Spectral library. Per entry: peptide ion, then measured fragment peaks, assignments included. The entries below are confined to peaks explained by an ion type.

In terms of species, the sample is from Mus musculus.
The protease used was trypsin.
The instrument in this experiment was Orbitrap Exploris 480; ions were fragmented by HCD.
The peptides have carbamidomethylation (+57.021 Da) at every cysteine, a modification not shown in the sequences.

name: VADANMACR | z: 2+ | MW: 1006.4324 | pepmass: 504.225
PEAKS
143.118=518 = a(2)
158.093=48 = y(1)-NH3
159.077=170 = internal AD-CO
171.113=363 = b(2)
175.119=332 = y(1)
187.071=113 = internal AD
286.140=200 = b(3)
335.149=84 = y(2)
406.186=209 = y(3)
537.227=214 = y(4)
651.273=368 = y(5)
722.302=362 = y(6)
837.335=999 = y(7)
908.372=542 = y(8)
Probability: 0.99

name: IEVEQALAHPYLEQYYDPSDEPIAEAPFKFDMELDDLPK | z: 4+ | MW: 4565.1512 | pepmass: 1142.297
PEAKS
136.076=303 = Imm-Y
215.139=255 = a(2)
229.118=54 = internal EV
243.134=582 = b(2)
244.165=299 = y(2)
258.109=57 = internal EQ
342.203=138 = b(3)
357.250=115 = y(3)
429.161=99 = internal PSDE
442.162=61 = internal YYD
471.245=67 = b(4)
472.278=84 = y(4)
599.305=52 = b(5)
670.342=112 = b(6)
747.388=78 = b(13)^2+
783.429=49 = b(7)
811.416=185 = b(14)^2+
833.413=57 = y(14)^2+
835.409=212 = y(22)^3+
854.467=60 = b(8)
892.948=107 = b(15)^2+
960.474=68 = y(8)
991.521=151 = b(9)
1032.004=51 = b(17)^2+
1038.528=243 = y(18)^2+
1075.489=59 = y(9)
1103.051=117 = y(19)^2+
1160.559=85 = y(20)^2+
1204.078=92 = y(21)^2+
1222.569=53 = y(10)
1251.646=107 = b(11)
1252.607=999 = y(22)^2+
1310.120=345 = y(23)^2+
1364.725=105 = b(12)
1391.654=297 = y(24)^2+
1473.181=121 = y(25)^2+
1493.766=171 = b(13)
1594.782=145 = y(13)
1621.827=112 = b(14)
1665.831=57 = y(14)
Probability: 0.99